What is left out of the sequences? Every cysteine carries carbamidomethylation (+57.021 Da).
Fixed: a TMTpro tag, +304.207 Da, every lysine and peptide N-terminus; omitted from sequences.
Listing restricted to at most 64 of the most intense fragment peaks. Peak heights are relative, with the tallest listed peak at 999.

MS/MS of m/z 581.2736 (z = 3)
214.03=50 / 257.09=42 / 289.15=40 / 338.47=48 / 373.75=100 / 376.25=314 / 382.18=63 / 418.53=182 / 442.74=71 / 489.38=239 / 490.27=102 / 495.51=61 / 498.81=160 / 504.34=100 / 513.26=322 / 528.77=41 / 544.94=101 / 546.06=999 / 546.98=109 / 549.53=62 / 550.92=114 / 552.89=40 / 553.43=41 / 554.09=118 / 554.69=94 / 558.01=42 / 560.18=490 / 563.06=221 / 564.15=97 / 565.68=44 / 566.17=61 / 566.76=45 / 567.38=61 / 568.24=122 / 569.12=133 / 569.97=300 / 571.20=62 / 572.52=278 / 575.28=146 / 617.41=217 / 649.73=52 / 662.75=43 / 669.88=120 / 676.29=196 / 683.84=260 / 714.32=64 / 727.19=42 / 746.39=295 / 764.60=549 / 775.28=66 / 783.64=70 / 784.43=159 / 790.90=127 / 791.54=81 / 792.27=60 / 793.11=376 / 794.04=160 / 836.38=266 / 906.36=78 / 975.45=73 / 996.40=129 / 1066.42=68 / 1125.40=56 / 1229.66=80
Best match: LAQECCYHSNR, probability 99%
Modifications: only the fixed ones
Formula: C65[13C]7H113N21[15N]2O23S2
Calculated monoisotopic mass: 1740.7997 Da
Mass error: -0.4 ppm
Protein's organism: Mus musculus
Precursor neutral mass: 1740.799 Da
Order taken from the database: none
Marked peaks: y4 513.26; y3 376.25; b4 746.39; y6 836.38; b8(2+) 683.84; b2 489.38; y8(2+) 563.06; b3 617.41; y5 676.29; y9(3+) or y6(2+) 418.53; y7(2+) 498.81; b10(2+) 784.43; prec-H2O(3+) 575.28; y7 996.40; b2+i 490.27; b4(2+) 373.75; y8-NH3(2+) or y8-H2O(2+) 554.69; b7 1229.66; b5 906.36; b6 1066.42; y8 1125.40; y10(2+) 662.75; y4(2+) 257.09; y2 289.15

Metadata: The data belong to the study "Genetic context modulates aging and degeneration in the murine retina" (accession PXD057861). organism=Mus musculus. Experimental condition: material: retina; mixed conditions: nine mouse strains at 4, 12 and 18 months, both sexes, plus pooled carrier channel. The enzyme used for digestion was trypsin. Data were collected with CID fragmentation on Orbitrap Eclipse. The fragment scans are low resolution (about ±0.5 m/z).